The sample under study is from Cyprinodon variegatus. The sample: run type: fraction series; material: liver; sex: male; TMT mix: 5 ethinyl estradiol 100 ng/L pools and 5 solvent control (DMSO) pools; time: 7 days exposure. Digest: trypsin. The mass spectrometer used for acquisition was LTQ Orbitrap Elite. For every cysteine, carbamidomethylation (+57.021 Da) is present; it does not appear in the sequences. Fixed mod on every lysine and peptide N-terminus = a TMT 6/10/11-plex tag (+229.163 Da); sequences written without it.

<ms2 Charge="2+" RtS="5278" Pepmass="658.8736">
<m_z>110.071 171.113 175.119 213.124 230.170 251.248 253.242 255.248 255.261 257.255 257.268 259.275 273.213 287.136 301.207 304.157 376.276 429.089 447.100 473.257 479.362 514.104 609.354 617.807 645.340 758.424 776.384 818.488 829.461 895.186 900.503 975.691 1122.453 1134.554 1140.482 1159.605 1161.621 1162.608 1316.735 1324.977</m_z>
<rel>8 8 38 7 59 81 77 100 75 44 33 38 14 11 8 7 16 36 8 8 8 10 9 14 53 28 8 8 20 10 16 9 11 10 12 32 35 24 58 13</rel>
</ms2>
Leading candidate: ASEGAIAAIER
Assignment confidence: very high
Elemental formula: C53[13C]4H98N15[15N]O19
Theoretical neutral mass: 1315.7299 Da
Precursor mass error: +2.1 ppm
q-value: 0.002
Precursor neutral mass: 1315.733 Da
Annotated peaks: y1 = 175.119, cleaved tag = 230.170, a1 = 273.213, y2-NH3 = 287.136, b1 = 301.207, y2 = 304.157, b5 = 645.340, b6 = 758.424, b7 = 829.461, b8 = 900.503, prec = 1316.735